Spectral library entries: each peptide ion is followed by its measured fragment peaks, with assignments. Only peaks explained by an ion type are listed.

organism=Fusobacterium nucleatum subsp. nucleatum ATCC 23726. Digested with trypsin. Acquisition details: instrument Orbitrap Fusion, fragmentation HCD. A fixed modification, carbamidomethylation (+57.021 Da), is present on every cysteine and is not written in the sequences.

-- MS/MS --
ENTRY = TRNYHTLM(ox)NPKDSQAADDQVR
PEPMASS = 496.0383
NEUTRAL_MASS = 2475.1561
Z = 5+
peak_mz	norm. int.	ion
175.07	5	internal-DS-CO
175.12	19	y1
185.06	5	internal-DS-H2O
203.07	8	internal-DS
226.15	7	internal-PK
257.16	6	y2-NH3
274.19	12	y2
336.67	8	b5²⁺
359.12	5	internal-DDQ
378.18	8	b6-H2O²⁺
385.22	10	y3-NH3
387.19	15	b6²⁺
402.25	30	y3
434.73	5	b7-H2O²⁺
435.23	5	b7-H2O²⁺ isotope
443.73	8	b7²⁺
517.27	53	y4
525.59	22	b13³⁺
535.26	9	b4
565.27	8	b9-H2O²⁺
565.76	8	b9-NH3²⁺
574.27	35	b9²⁺
614.29	10	y5-H2O
615.28	7	y5-NH3
622.80	11	b10²⁺
632.30	100	y5
672.32	12	b5
685.33	4	y6-H2O
686.85	4	b11²⁺
703.34	27	y6
744.36	7	b12²⁺
773.37	4	b6
774.37	9	y7
886.46	5	b7
1147.51	5	b9
Reliability: confident